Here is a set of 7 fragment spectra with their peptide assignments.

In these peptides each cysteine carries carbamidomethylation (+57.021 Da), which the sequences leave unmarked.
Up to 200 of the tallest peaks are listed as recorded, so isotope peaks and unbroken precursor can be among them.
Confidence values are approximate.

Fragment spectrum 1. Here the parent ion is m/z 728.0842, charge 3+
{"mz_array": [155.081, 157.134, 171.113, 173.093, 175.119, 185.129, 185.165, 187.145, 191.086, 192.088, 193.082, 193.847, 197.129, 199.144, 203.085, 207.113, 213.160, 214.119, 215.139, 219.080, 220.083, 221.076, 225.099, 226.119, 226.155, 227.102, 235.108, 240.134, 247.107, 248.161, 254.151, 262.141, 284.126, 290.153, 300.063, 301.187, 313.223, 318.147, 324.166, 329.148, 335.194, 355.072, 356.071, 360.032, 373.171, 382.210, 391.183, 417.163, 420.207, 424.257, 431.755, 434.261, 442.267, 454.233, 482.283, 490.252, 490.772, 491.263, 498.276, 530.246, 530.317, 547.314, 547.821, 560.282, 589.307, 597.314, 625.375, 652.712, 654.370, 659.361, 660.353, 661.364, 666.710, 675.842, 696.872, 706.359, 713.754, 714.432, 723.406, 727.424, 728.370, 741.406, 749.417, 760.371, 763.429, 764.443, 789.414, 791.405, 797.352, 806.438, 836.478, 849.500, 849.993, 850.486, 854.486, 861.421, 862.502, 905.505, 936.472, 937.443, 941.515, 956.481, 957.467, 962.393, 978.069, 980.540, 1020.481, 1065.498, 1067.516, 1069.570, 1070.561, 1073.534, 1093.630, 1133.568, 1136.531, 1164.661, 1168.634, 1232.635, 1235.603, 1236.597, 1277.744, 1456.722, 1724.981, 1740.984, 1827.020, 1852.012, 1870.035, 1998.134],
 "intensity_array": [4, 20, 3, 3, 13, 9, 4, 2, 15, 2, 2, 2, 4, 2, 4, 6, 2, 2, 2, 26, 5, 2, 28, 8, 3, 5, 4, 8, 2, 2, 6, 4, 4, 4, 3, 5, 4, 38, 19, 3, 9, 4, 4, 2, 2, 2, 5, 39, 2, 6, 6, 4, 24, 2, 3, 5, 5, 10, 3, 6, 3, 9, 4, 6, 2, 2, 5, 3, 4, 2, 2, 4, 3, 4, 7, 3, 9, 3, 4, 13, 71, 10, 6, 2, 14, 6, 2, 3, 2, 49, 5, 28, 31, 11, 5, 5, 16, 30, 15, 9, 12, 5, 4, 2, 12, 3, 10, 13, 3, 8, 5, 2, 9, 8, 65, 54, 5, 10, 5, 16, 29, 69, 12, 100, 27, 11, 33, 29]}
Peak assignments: y2 +TK at 248.161, y3 +S at 335.194, y4 +V at 434.261, y7 +GSK(carb) at 749.417, y8 +G at 806.438, y9 +V at 905.505, y17 at 1740.984, y18 +E at 1870.035, y19 +K at 1998.134, y19 3+ at 666.710, b2 +AL at 185.129, b3 +K at 313.223, b4 +E at 442.267, b10 at 1093.630, b10 2+ at 547.314, b11 +A at 1164.661, b12 +I at 1277.744, y8-NH3 at 789.414, y18-H2O at 1852.012, b4-H2O at 424.257, a2 at 157.134, VGG internal at 214.119
Candidate peptides:
* ALKEPARPMVAIVGGSK(carb)VSTK (prob. 0.85)
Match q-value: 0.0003; Source protein: Phosphoglycerate kinase (pgk, A0A6S5JWX2); Protein positions: 177-197; Neutral mass: 2181.231 Da

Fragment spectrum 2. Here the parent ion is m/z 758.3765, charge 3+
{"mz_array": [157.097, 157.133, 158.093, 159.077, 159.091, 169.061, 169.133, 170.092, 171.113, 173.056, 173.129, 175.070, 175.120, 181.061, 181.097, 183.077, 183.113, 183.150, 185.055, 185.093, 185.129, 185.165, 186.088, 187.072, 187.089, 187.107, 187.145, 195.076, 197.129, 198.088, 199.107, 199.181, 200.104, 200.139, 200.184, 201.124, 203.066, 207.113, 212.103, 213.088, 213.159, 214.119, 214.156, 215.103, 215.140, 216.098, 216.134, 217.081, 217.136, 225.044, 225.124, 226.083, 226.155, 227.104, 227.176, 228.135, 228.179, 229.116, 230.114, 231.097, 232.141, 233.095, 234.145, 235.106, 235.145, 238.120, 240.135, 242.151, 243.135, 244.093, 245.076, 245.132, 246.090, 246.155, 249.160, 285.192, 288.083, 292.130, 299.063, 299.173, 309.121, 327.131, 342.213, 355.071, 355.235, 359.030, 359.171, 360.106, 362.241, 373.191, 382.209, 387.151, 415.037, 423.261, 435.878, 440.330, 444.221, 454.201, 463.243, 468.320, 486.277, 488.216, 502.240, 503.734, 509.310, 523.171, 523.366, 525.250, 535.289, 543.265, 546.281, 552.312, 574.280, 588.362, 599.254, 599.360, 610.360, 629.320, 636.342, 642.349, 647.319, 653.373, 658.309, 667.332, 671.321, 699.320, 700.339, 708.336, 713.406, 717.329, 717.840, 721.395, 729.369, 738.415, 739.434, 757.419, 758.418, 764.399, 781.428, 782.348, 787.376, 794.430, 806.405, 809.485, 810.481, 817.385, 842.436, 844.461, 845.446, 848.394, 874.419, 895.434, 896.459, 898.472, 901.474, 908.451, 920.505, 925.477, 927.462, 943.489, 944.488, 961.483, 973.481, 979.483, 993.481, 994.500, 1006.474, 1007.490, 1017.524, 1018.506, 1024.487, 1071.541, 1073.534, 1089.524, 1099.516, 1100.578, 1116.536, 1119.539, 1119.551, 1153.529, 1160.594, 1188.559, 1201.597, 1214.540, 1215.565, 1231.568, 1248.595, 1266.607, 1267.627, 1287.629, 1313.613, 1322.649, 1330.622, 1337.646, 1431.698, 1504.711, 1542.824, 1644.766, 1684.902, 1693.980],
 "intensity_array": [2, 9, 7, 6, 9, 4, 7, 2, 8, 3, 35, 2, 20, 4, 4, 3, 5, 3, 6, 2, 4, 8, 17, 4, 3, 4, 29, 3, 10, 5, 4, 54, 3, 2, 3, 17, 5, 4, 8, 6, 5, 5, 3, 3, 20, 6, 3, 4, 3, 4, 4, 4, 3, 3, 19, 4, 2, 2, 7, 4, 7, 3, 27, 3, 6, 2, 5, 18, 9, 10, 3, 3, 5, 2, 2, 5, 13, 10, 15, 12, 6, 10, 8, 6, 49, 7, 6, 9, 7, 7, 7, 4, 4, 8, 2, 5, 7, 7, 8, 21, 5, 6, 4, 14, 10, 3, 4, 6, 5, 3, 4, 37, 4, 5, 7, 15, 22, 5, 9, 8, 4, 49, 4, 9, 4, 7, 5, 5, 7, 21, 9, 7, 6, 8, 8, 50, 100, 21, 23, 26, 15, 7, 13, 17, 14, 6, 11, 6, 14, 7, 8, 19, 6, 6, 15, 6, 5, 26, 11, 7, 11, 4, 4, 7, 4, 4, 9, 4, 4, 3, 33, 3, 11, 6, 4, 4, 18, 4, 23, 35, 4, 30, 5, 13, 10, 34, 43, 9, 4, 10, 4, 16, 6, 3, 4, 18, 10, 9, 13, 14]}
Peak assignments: y2 +SK at 234.145, y4 +FK(carb) at 552.312, y5 +T at 653.373, y6 +Q at 781.428, y7 +Y at 944.488, y9 +GD at 1116.536, y10 +D at 1231.568, y11 +V at 1330.622, y12 +T at 1431.698, b2 +LI at 227.176, b3 +Q at 355.235, b4 +L at 468.320, b5 +M at 599.360, b6 +N at 713.406, b7 +E at 842.436, b8 +T at 943.489, y2-H2O at 216.134, y4-NH3 at 535.289, y5-NH3 at 636.342, y6-NH3 at 764.399, y6-H2O 2+ at 382.209, y7-NH3 at 927.462, y9-NH3 at 1099.516, y10-NH3 at 1214.540, y11-NH3 at 1313.613, b8-H2O at 925.477, a2 at 199.181, DGD internal at 288.083, QLM internal at 373.191, VDGD internal at 387.151, IQLM internal at 486.277, LMNE internal at 488.216, a2 isotope at 200.184, b2 isotope at 228.179
Candidate peptides:
* LIQLMNETVDGDYQTFK(carb)SK (prob. 0.90)
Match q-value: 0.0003; Source protein: Pyruvate dehydrogenase E1 component (aceE, A0A330GE00); Protein positions: 311-329; Neutral mass: 2272.108 Da

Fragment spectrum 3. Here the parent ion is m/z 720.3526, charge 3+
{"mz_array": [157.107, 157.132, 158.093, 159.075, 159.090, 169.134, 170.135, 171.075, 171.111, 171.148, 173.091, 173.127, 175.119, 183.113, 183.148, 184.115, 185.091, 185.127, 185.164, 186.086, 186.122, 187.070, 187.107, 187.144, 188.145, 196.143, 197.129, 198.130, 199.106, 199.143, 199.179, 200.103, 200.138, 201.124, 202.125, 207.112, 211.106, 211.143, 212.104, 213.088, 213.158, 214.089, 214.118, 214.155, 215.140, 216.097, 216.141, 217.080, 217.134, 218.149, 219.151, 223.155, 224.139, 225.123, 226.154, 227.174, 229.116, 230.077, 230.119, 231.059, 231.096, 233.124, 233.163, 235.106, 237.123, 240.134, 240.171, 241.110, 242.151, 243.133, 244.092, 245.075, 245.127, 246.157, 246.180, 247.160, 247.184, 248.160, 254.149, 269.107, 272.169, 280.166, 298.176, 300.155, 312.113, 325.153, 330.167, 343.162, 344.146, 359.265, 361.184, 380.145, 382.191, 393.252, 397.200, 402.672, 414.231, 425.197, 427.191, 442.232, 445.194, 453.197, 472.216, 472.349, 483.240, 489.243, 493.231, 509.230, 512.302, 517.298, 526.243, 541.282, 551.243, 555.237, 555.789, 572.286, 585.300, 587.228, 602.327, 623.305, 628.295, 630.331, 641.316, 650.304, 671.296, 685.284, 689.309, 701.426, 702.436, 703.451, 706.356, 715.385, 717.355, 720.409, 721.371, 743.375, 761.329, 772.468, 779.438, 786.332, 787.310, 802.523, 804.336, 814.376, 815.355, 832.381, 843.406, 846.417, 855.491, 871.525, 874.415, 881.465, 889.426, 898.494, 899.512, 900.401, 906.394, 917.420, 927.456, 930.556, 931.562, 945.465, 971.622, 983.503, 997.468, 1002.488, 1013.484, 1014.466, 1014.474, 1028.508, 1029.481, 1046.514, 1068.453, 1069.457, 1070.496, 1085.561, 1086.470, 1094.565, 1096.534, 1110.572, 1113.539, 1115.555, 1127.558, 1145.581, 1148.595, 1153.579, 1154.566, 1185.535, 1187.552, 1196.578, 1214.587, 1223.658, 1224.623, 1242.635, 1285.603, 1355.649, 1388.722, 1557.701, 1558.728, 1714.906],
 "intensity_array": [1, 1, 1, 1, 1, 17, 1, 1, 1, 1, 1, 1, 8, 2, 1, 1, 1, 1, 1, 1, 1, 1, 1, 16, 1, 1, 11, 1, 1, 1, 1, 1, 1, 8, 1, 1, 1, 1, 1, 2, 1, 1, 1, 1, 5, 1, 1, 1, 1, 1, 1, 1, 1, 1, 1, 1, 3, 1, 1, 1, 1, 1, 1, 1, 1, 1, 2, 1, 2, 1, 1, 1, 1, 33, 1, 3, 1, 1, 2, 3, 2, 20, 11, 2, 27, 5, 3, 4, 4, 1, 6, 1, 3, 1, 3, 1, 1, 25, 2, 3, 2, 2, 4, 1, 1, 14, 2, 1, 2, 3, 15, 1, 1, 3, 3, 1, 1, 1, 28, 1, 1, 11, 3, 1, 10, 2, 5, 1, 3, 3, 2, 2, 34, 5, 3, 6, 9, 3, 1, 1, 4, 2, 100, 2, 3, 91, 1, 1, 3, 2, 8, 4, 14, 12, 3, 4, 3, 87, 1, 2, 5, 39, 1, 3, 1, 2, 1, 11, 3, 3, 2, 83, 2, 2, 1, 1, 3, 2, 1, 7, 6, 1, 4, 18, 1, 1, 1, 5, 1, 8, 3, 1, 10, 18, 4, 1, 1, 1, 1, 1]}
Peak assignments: y1 +R at 175.119, y2 +A at 246.157, y3 +D at 361.184, y4 +Q at 489.243, y4 2+ at 245.127, y5 +I at 602.327, y6 +D at 717.355, y7 +D at 832.381, y8 +I at 945.465, y9 +T at 1046.514, y10 +V at 1145.581, y11 +P at 1242.635, b2 +(carb)-MH at 312.113, b3 +I at 425.197, b4 +T at 526.243, b5 +Y at 689.309, b6 +D at 804.336, b6 2+ at 402.672, b7 +L at 917.420, b8 +P at 1014.474, b9 +V at 1113.539, b10 +T at 1214.587, y1-H2O at 157.107, y1-NH3 at 158.093, y4-NH3 at 472.216, y5-NH3 at 585.300, y7-H2O at 814.376, y7-NH3 at 815.355, y8-H2O at 927.456, y9-H2O at 1028.508, y9-NH3 at 1029.481, y11-H2O at 1224.623, b5-H2O at 671.296, b6-H2O at 786.332, b10-H2O at 1196.578, a3 at 397.200, a7 at 889.426, DA-CO internal at 159.075, PV-CO internal at 169.134, VT-CO internal at 173.127, VT-H2O internal at 183.113, LP-CO internal at 183.148, DA internal at 187.070, IT-CO internal at 187.144, PV internal at 197.129, VT internal at 201.124, LP internal at 211.143, IQ-CO internal at 214.155, IT internal at 215.140, QD-CO internal at 216.097, IQ internal at 242.151, QD internal at 244.092, PVT-H2O internal at 280.166, PVT internal at 298.176, TID internal at 330.167, IDD internal at 344.146, TYD internal at 380.145, TIDD internal at 445.194, ITYD internal at 493.231, PVTIDD internal at 641.316, PV-CO internal isotope at 170.135, VT-H2O internal isotope at 184.115, IT-CO internal isotope at 188.145, PV internal isotope at 198.130, VT internal isotope at 202.125, IT internal isotope at 216.141, y2 isotope at 247.160
Candidate peptides:
* (carb)-MHITYDLPVTIDDIQDAR (prob. 0.85)
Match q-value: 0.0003; Source protein: L-threonine dehydratase catabolic TdcB (tdcB, A0A7H8UFS6); Protein positions: 1-18; Neutral mass: 2158.036 Da

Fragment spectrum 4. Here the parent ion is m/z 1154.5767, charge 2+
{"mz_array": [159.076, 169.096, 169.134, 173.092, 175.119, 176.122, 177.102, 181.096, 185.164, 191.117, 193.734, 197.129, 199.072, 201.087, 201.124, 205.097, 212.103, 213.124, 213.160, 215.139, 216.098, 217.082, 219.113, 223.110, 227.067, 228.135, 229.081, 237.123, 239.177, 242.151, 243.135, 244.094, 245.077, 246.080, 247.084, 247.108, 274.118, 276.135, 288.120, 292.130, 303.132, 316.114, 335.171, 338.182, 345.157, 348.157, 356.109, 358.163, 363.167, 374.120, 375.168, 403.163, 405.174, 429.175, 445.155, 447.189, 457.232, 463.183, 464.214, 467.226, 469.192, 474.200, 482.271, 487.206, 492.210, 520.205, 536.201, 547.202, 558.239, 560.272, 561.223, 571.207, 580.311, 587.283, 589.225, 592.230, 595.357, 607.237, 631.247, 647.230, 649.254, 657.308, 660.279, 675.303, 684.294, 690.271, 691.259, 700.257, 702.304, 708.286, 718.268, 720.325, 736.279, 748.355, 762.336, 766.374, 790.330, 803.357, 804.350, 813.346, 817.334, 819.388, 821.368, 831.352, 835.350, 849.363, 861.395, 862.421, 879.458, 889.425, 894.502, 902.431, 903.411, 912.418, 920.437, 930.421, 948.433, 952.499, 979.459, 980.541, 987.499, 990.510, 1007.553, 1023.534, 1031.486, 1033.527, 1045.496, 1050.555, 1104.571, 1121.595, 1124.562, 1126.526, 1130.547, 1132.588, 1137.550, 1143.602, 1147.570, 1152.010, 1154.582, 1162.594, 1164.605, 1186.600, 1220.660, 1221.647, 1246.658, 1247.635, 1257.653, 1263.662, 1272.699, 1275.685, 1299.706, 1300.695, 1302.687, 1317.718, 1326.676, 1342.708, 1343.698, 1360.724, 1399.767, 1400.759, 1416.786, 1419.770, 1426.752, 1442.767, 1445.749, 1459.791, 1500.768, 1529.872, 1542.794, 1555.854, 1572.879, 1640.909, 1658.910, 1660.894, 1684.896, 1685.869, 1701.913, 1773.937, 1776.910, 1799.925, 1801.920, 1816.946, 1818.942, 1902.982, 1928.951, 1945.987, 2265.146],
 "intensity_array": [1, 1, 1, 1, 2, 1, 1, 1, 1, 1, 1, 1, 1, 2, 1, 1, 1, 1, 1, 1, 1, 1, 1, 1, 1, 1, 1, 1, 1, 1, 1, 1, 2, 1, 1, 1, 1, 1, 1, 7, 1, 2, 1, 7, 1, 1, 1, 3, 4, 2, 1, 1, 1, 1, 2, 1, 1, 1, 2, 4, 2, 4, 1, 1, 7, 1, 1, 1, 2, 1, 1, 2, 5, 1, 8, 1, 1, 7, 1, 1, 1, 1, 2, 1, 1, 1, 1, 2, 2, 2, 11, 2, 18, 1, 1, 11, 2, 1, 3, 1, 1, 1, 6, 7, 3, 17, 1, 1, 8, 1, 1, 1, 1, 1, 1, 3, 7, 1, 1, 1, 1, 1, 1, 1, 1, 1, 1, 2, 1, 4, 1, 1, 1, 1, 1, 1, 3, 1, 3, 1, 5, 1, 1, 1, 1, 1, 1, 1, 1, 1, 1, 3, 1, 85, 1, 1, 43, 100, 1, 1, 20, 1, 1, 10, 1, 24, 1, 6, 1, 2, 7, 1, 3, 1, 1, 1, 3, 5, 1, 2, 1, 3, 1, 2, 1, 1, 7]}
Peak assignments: y1 +R at 175.119, y2 +Y at 338.182, y3 +E at 467.226, y4 +I at 580.311, y6 +GE at 766.374, y7 +L at 879.458, y8 +K(carb) at 1050.555, y9 +N at 1164.605, y10 +V at 1263.662, y11 +P at 1360.724, y12 +V at 1459.791, y13 +I at 1572.879, y14 +E at 1701.913, y15 +D at 1816.946, y16 +E at 1945.987, b3 +SGF at 292.130, b4 +A at 363.167, b5 +E at 492.210, b6 +D at 607.237, b7 +E at 736.279, b8 +I at 849.363, b9 +V at 948.433, b14 at 1542.794, y8-NH3 at 1033.527, y9-NH3 at 1147.570, y11-H2O at 1342.708, y11-NH3 at 1343.698, y12-NH3 at 1442.767, y13-NH3 at 1555.854, y14-NH3 at 1684.896, y15-NH3 at 1799.925, y16-NH3 at 1928.951, b3-H2O at 274.118, b4-H2O at 345.157, b5-H2O at 474.200, b6-H2O at 589.225, b7-H2O at 718.268, b8-H2O at 831.352, b9-H2O at 930.421, a4 at 335.171, a5 at 464.214, a7 at 708.286, a8 at 821.368, a9 at 920.437, precursor 2+ at 1154.582, VP-CO internal at 169.134, AE-CO internal at 173.092, GF-CO internal at 177.102, IV-CO internal at 185.164, FA-CO internal at 191.117, VP internal at 197.129, AE internal at 201.087, GF internal at 205.097, IV internal at 213.160, EI-CO internal at 215.139, ED-CO internal at 217.082, FA internal at 219.113, ED-H2O internal at 227.067, EI internal at 243.135, ED internal at 245.077, GFA internal at 276.135, AED internal at 316.114, FAE internal at 348.157, EDE-H2O internal at 356.109, DEI internal at 358.163, EDE internal at 374.120, AEDE internal at 445.155, DEIV internal at 457.232, FAED internal at 463.183, PVNK(carb) internal at 482.271, EDEI internal at 487.206, PVNK(carb)L internal at 595.357, y1 isotope at 176.122, ED internal isotope at 246.080
Candidate peptides:
* SGFAEDEIVPVNK(carb)LGEIEYR (prob. 0.90)
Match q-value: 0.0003; Source protein: Autonomous glycyl radical cofactor (grcA, A0A7H8UED2); Protein positions: 36-55; Neutral mass: 2307.139 Da

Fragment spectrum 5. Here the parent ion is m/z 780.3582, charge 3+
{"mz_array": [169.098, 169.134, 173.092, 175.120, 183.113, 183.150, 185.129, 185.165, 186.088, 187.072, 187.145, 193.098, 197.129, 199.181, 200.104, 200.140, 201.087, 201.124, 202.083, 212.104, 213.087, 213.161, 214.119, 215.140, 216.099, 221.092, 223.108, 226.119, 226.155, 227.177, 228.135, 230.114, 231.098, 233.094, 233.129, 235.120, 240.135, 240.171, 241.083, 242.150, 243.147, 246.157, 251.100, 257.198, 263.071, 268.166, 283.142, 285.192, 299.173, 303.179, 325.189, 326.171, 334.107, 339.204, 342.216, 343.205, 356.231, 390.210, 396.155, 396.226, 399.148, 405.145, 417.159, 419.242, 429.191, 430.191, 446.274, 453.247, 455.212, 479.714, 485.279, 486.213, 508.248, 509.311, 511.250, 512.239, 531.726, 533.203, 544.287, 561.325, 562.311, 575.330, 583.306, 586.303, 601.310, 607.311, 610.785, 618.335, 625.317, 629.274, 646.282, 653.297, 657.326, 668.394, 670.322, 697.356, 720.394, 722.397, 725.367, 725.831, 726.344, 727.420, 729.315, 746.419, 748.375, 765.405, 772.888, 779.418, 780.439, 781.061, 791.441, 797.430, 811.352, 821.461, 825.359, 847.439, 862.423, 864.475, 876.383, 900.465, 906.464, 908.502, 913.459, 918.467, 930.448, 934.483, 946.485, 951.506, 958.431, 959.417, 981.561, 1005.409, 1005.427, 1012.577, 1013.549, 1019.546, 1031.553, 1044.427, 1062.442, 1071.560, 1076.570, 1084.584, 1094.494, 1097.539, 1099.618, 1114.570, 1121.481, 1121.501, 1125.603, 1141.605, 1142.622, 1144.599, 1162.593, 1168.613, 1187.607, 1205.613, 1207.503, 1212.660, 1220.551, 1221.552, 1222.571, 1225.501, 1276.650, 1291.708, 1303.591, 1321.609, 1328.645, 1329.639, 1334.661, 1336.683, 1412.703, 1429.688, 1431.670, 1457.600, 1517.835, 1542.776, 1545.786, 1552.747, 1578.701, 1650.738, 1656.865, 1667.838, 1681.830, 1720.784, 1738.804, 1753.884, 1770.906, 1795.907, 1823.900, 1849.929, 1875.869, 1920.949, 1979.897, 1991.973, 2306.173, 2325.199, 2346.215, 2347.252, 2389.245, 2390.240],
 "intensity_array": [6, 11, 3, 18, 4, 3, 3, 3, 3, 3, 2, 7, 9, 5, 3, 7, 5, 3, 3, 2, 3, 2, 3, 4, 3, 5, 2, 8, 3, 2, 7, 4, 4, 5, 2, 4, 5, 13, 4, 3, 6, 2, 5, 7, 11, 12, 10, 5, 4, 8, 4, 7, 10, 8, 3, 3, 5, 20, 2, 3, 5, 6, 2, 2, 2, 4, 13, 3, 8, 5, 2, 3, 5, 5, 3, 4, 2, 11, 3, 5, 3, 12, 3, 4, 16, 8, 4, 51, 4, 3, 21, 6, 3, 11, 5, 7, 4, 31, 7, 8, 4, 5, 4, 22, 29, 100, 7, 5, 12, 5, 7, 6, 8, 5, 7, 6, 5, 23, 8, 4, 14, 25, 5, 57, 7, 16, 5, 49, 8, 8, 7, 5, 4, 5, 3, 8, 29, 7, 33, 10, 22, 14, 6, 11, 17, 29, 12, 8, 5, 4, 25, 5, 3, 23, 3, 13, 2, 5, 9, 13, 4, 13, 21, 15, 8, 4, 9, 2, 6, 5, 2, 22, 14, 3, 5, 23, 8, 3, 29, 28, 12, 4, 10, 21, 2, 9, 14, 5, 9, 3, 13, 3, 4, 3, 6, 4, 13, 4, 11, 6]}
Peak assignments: y1 +R at 175.120, y2 +A at 246.157, y3 +G at 303.179, y4 +S at 390.210, y6 +GK(carb) at 618.335, y7 +F at 765.405, y8 +V at 864.475, y9 +S at 951.506, y10 +Y at 1114.570, y12 +GY at 1334.661, b2 +M(ox)D at 263.071, b3 +A at 334.107, b4 +A at 405.145, b5 +Q at 533.203, b6 +L at 646.282, b8 +TE at 876.383, b9 +E at 1005.427, b10 +G at 1062.442, b11 +Y at 1225.501, y5-NH3 at 544.287, y6-NH3 at 601.310, y7-NH3 at 748.375, y8-NH3 at 847.439, y9-NH3 at 934.483, y10-NH3 at 1097.539, b10-H2O at 1044.427, b11-H2O at 1207.503, b13-H2O at 1457.600, SGA internal at 216.099
Candidate peptides:
* M(ox)DAAQLTEEGYYSVFGK(carb)SGAR (prob. 0.90)
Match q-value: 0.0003; Neutral mass: 2338.053 Da

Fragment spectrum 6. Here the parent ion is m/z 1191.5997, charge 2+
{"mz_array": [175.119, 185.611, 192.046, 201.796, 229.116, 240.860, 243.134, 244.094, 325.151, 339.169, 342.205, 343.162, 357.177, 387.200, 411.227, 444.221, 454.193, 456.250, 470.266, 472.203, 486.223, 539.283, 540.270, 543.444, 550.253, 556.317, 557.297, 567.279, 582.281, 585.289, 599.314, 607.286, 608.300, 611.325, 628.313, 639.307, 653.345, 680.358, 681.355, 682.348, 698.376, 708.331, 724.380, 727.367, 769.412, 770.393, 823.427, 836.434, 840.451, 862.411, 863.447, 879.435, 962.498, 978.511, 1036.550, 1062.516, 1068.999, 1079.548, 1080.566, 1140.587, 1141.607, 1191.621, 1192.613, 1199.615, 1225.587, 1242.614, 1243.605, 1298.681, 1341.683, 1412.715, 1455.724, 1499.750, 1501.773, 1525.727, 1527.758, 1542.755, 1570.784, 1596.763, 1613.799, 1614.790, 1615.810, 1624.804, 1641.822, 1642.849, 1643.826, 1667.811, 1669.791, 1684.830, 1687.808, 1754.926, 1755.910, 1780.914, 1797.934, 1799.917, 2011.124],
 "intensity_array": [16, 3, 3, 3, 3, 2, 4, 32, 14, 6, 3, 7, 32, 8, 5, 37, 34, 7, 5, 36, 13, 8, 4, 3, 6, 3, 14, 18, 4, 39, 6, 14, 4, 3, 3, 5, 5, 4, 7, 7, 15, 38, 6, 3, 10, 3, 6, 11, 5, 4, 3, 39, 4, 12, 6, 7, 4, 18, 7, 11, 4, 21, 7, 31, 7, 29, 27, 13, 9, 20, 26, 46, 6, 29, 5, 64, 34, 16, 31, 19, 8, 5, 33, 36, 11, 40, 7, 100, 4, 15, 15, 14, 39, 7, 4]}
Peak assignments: y1 +R at 175.119, y3 +PD at 387.200, y4 +G at 444.221, y5 +Y at 607.286, y6 +T at 708.331, y7 +K(carb) at 879.435, y8 +V at 978.511, y9 +T at 1079.548, y10 +Y at 1242.614, y11 +V at 1341.683, y12 +N at 1455.724, y13 +S at 1542.755, y14 +A at 1613.799, y15 +A at 1684.830, y16 +I at 1797.934, b2 +EV at 229.116, b3 +N at 343.162, b4 +E at 472.203, b5 +L at 585.289, b6 +I at 698.376, b7 +A at 769.412, b8 +A at 840.451, b11 +SNV at 1140.587, y7-NH3 at 862.411, y9-NH3 at 1062.516, y10-NH3 at 1225.587, y13-NH3 at 1525.727, y14-NH3 at 1596.763, y15-NH3 at 1667.811, b3-H2O at 325.151, b4-H2O at 454.193, b5-H2O at 567.279, b6-H2O at 680.358, b6-NH3 at 681.355, b8-NH3 at 823.427, a5 at 557.297, EL internal at 243.134, NE internal at 244.094, NEL-H2O internal at 339.169, NEL internal at 357.177, VNEL internal at 456.250, y14 isotope at 1614.790
Candidate peptides:
* EVNELIAASNVYTVK(carb)TYGPDR (prob. 0.90)
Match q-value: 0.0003; Neutral mass: 2381.185 Da

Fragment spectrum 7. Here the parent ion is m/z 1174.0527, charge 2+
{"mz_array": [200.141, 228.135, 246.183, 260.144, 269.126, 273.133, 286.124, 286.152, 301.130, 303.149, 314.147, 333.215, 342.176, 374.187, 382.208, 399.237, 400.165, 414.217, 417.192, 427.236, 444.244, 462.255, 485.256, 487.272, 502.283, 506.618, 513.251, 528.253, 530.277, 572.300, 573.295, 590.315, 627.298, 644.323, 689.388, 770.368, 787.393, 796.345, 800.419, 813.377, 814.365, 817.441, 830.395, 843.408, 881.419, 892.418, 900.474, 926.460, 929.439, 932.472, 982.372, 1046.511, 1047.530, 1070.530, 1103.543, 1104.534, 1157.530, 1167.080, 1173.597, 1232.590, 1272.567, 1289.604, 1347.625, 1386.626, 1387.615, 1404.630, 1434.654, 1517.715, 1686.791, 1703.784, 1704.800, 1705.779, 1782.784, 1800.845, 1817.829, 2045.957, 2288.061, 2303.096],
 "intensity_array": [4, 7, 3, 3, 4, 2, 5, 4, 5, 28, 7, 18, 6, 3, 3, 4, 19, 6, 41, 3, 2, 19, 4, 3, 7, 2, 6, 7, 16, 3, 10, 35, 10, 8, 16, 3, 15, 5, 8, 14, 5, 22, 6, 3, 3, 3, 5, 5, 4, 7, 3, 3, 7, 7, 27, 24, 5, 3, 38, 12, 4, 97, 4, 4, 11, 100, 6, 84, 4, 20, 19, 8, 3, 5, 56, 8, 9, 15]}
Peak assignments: y2 +VK at 246.183, y3 +S at 333.215, y4 +E at 462.255, y5 +Q at 590.315, y6 +V at 689.388, y7 +Q at 817.441, y8 +D at 932.472, y9 +N at 1046.511, y10 +G at 1103.543, y11 +E at 1232.590, y12 +G at 1289.604, y13 +D at 1404.630, y14 +L at 1517.715, y15 +W at 1703.784, y16 +N at 1817.829, b2 +MK(carb) at 303.149, b3 +N at 417.192, b4 +I at 530.277, b5 +N at 644.323, b6 +W at 830.395, y4-H2O at 444.244, y5-H2O at 572.300, y5-NH3 at 573.295, y7-NH3 at 800.419, y12-NH3 at 1272.567, y13-H2O at 1386.626, y13-NH3 at 1387.615, y15-NH3 at 1686.791, y15-H2O 2+ at 843.408, b2-NH3 at 286.124, b3-NH3 at 400.165, b4-NH3 at 513.251, b5-NH3 at 627.298, b6-NH3 at 813.377, b7-NH3 at 926.460, a4 at 502.283, NI-CO internal at 200.141, NI internal at 228.135, NW-CO internal at 273.133, K(carb)N internal at 286.152, NW internal at 301.130, NIN internal at 342.176, K(carb)NI internal at 399.237, INW internal at 414.217, y15 isotope at 1704.800
Candidate peptides:
* MK(carb)NINWLDGEGNDQVQESVK (prob. 0.90)
Neutral mass: 2346.091 Da

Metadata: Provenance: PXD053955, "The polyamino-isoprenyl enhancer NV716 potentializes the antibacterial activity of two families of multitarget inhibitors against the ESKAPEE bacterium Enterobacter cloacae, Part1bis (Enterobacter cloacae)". Sampled organism(s): Enterobacter cloacae. Enzyme: trypsin. Instrument: Q Exactive Plus. Peaks come from MaxQuant's processed lists, in which most multiply charged fragments are given as 1+.